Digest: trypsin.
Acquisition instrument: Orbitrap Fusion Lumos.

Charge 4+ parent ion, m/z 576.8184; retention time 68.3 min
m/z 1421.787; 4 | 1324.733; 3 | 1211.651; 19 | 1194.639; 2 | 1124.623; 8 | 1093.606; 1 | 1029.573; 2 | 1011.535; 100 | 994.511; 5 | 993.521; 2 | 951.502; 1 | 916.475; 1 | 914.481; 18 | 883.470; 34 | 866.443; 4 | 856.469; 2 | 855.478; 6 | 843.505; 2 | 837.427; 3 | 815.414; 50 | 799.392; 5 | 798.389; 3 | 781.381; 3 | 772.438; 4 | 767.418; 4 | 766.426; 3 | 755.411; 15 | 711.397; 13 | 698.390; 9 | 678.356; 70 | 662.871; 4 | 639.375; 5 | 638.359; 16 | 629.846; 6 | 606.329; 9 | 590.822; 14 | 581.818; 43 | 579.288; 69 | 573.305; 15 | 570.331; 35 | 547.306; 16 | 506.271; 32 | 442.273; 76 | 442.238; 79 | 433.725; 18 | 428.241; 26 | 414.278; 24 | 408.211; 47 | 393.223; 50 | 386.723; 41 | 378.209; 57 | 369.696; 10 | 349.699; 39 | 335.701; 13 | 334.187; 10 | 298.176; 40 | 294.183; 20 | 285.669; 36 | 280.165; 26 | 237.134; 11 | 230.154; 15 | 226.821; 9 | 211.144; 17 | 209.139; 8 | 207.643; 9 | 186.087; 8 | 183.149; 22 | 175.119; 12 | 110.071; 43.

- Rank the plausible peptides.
  (+304.21)-HQQGQPLSLPVHVADAFR
Probability: 0.99

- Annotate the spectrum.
  - imm H, 110.071
- y(1), 175.119
- PL-CO internal, 183.149
- QG internal, 186.087
- VH-CO internal, 209.139
- PL internal, 211.144
- VH internal, 237.134
- PLS-H2O internal, 280.165
- b(2)(2+), 285.669
- PLS internal, 298.176
- PVH internal, 334.187
- b(3)(2+), 349.699
- b(4)-NH3(2+), 369.696
- b(4)(2+), 378.209
- y(3), 393.223
- y(7)(2+), 408.211
- a(1), 414.278
- b(5)-NH3(2+), 433.725
- b(5)(2+), 442.238
- b(1), 442.273
- y(9)(2+), 506.271
- b(7)(2+), 547.306
- b(2), 570.331
- y(5), 579.288
- b(8)-H2O(2+), 581.818
- b(8)(2+), 590.822
- y(11)(2+), 606.329
- b(9)-H2O(2+), 638.359
- y(12)(2+), 662.871
- y(6), 678.356
- b(3), 698.390
- y(13)(2+), 711.397
- b(4), 755.411
- y(14)-H2O(2+), 766.426
- y(7)-NH3, 798.389
- y(7), 815.414
- a(5), 855.478
- b(5)-NH3, 866.443
- b(5), 883.470
- y(8), 914.481
- y(9)-H2O, 993.521
- y(9)-NH3, 994.511
- y(9), 1011.535
- b(7), 1093.606
- y(10), 1124.623
- y(11), 1211.651
- y(12), 1324.733
- y(13), 1421.787